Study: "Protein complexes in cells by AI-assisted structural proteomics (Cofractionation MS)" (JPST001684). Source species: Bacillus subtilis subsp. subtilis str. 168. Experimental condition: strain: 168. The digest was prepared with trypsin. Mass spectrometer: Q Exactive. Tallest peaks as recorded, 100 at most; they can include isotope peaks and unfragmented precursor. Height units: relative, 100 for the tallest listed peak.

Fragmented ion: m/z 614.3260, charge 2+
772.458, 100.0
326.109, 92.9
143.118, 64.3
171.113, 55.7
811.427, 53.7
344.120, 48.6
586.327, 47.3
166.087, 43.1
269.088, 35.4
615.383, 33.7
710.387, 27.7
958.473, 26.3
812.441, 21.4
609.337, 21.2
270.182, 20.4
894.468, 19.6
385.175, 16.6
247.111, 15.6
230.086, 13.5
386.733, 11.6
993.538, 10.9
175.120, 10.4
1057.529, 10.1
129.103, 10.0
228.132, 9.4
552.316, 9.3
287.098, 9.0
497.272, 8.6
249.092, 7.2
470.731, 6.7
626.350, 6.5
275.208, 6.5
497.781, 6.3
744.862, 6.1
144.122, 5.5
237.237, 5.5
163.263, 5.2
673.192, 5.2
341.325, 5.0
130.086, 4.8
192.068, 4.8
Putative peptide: AVVM(+15.99)TTGTYLR
Reliability: very strong
Mods: oxidation on M4
Theoretical neutral mass: 1226.6329 Da
Precursor mass error: +3.7 ppm
Intensity explained: 37%
Bond coverage: 7 of 10
Protein match: tRNA uridine 5-carboxymethylaminomethyl modification enzyme MnmG (mnmG, P25812)
Residues: 151-161
Residues the ladder does not order: A1-V2, T8-L10
Peak annotations:
175.120  y1
552.316  y4
609.337  y5
710.387  y6
811.427  y7
958.473  y8
1057.529  y9
171.113  b2
270.182  b3
894.468  y8-CH4SO
470.731  y8-H2O 2+
993.538  y9-CH4SO
143.118  a2
144.122  a2 isotope